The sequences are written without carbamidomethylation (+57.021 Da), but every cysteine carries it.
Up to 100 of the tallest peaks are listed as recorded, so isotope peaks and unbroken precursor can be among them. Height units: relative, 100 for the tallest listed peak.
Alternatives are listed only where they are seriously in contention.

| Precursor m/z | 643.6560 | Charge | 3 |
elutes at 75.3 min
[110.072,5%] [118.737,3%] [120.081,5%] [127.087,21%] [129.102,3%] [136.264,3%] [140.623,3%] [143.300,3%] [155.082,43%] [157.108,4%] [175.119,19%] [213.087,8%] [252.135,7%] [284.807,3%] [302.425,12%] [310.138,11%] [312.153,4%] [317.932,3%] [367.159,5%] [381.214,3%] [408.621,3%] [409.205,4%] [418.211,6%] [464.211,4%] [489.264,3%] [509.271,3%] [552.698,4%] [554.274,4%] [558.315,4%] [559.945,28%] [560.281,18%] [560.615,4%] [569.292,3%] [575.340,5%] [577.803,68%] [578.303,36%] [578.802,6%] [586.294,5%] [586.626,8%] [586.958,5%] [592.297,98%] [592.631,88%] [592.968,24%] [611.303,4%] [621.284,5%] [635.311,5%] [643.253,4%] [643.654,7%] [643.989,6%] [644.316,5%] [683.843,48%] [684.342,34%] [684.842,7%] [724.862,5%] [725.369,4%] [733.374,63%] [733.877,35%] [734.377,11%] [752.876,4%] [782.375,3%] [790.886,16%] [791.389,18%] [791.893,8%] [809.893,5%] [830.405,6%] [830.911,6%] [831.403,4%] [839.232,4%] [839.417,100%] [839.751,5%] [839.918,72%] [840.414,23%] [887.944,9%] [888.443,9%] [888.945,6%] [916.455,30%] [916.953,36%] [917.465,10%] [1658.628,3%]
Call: PGPPDVPDHAAYHPFRR (prob. 99%)
Mods: none
Molecular formula: C88H125N27O23
Calculated mass: 1927.9442 Da
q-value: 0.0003
Source protein: Inter-alpha-trypsin inhibitor heavy chain H4 (ITIH4, Q14624)
Precursor neutral mass: 1927.946 Da
Peptide ends: one end was not made by the enzyme
What each peak is: 110.072 is imm H, 120.081 is imm F, 127.087 is a2, 155.082 is b2, 157.108 is y1-H2O, 175.119 is y1, 213.087 is internal-PD, 252.135 is b3, 310.138 is internal-PPD, 312.153 is internal-PDV, 367.159 is internal-GPPD, 464.211 is b5, 509.271 is y8++, 558.315 is y4-NH3, 559.945 is y14+++, 560.281 is y14+++ isotope, 560.615 is y14+++ 2nd isotope, 569.292 is y9-NH3++, 575.340 is y4, 577.803 is y9++, 578.303 is y9++ isotope, 578.802 is y9++ 2nd isotope, 592.297 is y15+++, 592.631 is y15+++ isotope, 592.968 is y15+++ 2nd isotope, 611.303 is y16+++, 621.284 is internal-PPDVPD, 635.311 is y10++, 643.654 is p+++, 643.989 is p+++ isotope, 683.843 is y11++, 684.342 is y11++ isotope, 684.842 is y11++ 2nd isotope, 724.862 is y12-NH3++, 725.369 is y12-NH3++ isotope, 733.374 is y12++, 733.877 is y12++ isotope, 734.377 is y12++ 2nd isotope, 782.375 is y13-NH3++, 790.886 is y13++, 791.389 is y13++ isotope, 791.893 is y13++ 2nd isotope, 830.405 is y14-H2O++, 830.911 is y14-H2O++ isotope, 839.417 is y14++, 839.918 is y14++ isotope, 840.414 is y14++ 2nd isotope, 887.944 is y15++, 888.443 is y15++ isotope, 888.945 is y15++ 2nd isotope, 916.455 is y16++, 916.953 is y16++ isotope

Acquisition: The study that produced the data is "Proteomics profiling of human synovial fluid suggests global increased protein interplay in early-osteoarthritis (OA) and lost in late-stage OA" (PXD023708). Material from Homo sapiens was analysed. The sample: material: synovial fluid; clinical group: knee osteoarthritis. For digestion, trypsin was used. Instrument used: Q Exactive HF-X. Fragmentation used: HCD.